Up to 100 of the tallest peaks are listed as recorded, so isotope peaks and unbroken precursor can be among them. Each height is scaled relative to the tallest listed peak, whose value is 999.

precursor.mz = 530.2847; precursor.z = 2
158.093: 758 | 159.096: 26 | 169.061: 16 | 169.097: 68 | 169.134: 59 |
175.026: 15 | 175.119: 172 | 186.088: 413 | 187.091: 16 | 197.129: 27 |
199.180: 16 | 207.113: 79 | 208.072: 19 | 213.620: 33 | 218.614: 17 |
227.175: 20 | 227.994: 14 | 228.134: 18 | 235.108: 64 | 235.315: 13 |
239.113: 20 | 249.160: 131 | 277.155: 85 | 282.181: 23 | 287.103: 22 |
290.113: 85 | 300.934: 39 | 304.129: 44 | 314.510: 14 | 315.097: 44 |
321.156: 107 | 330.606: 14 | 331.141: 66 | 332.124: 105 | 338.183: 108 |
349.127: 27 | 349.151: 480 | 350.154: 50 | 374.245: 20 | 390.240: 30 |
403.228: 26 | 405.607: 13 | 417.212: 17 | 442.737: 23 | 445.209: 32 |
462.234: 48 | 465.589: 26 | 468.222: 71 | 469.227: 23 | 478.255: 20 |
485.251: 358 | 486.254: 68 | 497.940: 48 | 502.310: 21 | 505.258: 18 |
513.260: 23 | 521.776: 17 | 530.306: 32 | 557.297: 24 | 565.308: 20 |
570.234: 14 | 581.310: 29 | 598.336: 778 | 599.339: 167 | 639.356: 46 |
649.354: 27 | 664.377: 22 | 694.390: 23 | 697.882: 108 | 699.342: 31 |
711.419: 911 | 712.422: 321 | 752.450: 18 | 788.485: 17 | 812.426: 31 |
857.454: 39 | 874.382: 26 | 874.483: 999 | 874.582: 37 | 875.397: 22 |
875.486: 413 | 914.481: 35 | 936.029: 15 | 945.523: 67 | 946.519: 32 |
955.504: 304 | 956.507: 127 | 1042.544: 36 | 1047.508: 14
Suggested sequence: NAYLLFYR
Assignment confidence: almost certain, 99%
Chemical formula: C52H74N12O12 | Calculated mass: 1058.5549 Da | Precursor error: -0.1 ppm | Matched intensity: 79% | Cleavages seen: 7 of 7 | Measured neutral mass: 1058.555 Da
What each peak is: y1 175.12 | y2 338.18 | y3 485.25 | y4 598.34 | y5 711.42 | y6 874.48 | y7 945.52 | b2 186.09 | b3 349.15 | b4 462.23 | y3-17 468.22 | y4-17 581.31 | y5-17 694.39 | y6-17 857.45 | b2-17 169.06 | b3-18 331.14 | b3-17 332.12 | b4-17 445.21 | a2 158.09 | a3 321.16 | p-17^2 521.78 | int(LL-28) 199.18 | int(AY-28) 207.11 | int(LL) 227.18 | int(AY) 235.11 | int(YL-28) 249.16 | int(YL) 277.16 | int(LLF) 374.25 | int(YLL) 390.24 | a2 M+1 159.10 | b2 M+1 187.09 | b3 M+1 350.15 | y3-17 M+1 469.23 | y3 M+1 486.25 | y4 M+1 599.34 | y5 M+1 712.42 | y6 M+1 875.49 | y7 M+1 946.52

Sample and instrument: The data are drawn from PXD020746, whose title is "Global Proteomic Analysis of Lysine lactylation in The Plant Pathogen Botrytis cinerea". Enzymatic digestion was performed using trypsin. Acquired on Q Exactive HF with HCD.